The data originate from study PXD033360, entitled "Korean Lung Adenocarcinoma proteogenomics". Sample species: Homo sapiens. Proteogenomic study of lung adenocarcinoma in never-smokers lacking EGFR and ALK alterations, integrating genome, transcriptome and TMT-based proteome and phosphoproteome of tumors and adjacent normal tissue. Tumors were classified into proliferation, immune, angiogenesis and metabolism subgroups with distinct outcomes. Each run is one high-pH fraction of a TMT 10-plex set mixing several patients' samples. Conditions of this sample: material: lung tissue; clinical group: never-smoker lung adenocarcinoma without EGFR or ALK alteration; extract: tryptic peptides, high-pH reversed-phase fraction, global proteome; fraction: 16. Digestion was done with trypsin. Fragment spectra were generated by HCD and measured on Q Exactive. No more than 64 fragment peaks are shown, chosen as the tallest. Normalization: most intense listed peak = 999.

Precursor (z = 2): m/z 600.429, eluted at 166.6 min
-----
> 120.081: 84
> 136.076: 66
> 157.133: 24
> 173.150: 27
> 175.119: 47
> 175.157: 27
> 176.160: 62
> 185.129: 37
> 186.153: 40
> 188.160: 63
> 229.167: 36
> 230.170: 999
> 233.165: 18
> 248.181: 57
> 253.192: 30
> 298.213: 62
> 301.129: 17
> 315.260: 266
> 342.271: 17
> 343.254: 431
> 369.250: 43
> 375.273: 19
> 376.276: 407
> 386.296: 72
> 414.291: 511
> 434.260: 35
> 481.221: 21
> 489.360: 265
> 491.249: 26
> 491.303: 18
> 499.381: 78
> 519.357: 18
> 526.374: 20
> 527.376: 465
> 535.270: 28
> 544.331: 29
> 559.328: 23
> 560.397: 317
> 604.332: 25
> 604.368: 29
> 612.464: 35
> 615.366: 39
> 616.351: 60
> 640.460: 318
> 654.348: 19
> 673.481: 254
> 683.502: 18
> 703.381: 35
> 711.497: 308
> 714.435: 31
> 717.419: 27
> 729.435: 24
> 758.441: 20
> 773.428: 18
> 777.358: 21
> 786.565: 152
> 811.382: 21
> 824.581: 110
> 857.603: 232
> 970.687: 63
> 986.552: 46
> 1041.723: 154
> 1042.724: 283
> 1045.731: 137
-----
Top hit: [+229.1629]-LALLALK[+229.1629] (99%)
PTMs: a TMT 6/10/11-plex tag on the N-terminus and a TMT 6/10/11-plex tag on K7 | Monoisotopic mass: 1198.8419 Da | Explained intensity: 74% | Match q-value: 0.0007 | From protein: Superkiller complex protein 3 (SKIC3, Q6PGP7) | Taxon: Homo sapiens | Precursor neutral mass: 1198.843 Da
Peak labels: y1 at 376.276, y2 at 489.360, y3 at 560.397, y4 at 673.481, y5 at 786.565, y6 at 857.603, b1 at 343.254, b2 at 414.291, b3 at 527.376, b4 at 640.460, b5 at 711.497, b6 at 824.581, a1 at 315.260, a2 at 386.296, a3 at 499.381, a4 at 612.464, a5 at 683.502, internal-AL-CO at 157.133, internal-AL at 185.129, internal-ALL at 298.213, internal-ALLA at 369.250, whole tag at 230.170